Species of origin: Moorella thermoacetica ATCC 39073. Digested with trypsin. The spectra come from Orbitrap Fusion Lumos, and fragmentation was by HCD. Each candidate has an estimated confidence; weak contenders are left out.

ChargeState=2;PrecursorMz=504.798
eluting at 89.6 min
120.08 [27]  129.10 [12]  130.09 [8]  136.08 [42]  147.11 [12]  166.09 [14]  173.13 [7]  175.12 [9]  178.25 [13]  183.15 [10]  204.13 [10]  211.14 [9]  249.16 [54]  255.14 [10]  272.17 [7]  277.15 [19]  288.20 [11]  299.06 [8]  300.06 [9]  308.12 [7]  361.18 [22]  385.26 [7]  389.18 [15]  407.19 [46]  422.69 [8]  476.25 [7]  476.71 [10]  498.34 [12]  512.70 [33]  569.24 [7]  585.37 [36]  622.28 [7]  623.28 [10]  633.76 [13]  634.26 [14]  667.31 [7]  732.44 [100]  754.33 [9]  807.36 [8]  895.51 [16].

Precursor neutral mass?
1007.581 Da = 2 × (m/z − 1.00728).

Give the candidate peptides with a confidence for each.
LYFSLLPR
Chance of being right: 0.99

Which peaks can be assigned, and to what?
{"imm. F": 120.08, "imm. Y": 136.08, "y1": 175.12, "internal LP-CO": 183.15, "internal LP": 211.14, "a2": 249.16, "y2-NH3": 255.14, "y2": 272.17, "b2": 277.15, "y3": 385.26, "y4": 498.34, "y5": 585.37, "y6": 732.44, "y7": 895.51}

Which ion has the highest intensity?
The ion y6 accounts for m/z 732.44: the last 6 residues (FSLLPR), charge 1+.

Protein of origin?
Transcription-repair-coupling factor (mfd, Q2RMB9), residues 365 to 372; the same sequence is also encoded elsewhere (other genes: 1).